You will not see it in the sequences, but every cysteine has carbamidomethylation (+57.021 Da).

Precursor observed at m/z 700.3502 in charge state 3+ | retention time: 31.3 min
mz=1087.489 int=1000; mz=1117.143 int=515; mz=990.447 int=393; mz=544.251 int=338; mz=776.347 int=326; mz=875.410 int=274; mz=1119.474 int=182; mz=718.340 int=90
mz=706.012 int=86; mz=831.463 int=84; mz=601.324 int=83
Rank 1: AVATQPAPLYPDVGQDEAEK (uncertain, 60%)
Neutral mass: 2098.029 Da
Peak identities: y10 at 1087.49; y9 at 990.45; y10^2 at 544.25; y7 at 776.35; y8 at 875.41; b9-H2O at 831.46

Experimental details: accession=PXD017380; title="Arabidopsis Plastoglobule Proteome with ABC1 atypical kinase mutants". The sample material stems from Arabidopsis thaliana. The sample was digested using trypsin. Source instrument: Q Exactive.